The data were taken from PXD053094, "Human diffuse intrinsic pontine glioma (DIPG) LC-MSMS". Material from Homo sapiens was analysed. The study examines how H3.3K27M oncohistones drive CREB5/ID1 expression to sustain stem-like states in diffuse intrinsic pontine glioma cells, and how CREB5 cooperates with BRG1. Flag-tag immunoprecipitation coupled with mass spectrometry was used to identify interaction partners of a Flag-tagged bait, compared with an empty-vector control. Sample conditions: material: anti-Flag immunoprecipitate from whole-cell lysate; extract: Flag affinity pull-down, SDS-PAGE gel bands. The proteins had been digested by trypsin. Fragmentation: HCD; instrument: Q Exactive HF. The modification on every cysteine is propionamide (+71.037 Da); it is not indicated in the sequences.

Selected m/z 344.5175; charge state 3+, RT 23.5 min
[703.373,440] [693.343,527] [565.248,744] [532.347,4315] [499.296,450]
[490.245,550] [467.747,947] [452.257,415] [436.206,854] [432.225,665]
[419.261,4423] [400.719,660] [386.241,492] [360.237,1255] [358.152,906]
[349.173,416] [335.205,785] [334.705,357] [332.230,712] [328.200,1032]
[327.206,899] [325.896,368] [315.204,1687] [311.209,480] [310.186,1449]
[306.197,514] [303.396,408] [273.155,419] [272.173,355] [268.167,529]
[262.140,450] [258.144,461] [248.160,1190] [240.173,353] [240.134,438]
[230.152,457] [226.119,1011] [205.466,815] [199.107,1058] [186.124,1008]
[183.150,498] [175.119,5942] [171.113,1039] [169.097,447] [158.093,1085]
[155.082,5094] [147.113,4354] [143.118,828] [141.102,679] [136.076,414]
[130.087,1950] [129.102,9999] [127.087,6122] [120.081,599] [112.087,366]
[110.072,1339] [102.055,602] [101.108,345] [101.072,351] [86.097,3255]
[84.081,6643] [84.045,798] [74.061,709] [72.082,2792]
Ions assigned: y1++ (74.061), imm E-H2O (84.045), imm K-NH3 (84.081), imm L/I (86.097), imm K (101.108), imm E (102.055), y1-H2O (129.102), y1-NH3 (130.087), a2 (141.102), y1 (147.113), b2 (169.097), b3 (226.119), y2 (262.140), y3 (349.173), y8++ (432.225), y4 (436.206), y9++ (467.747), y5 (565.248), y6 (693.343)
Top candidate: PAGLKESSDK (0.99)
Molecular formula: C43H74N12O17
Precursor mass error: +1.1 ppm
Matched intensity: 39%
Bond coverage: 9 of 9
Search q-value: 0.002
Protein match: Microtubule-associated protein 1B (MAP1B, P46821)
Location: 2274-2283
Order taken from the database: none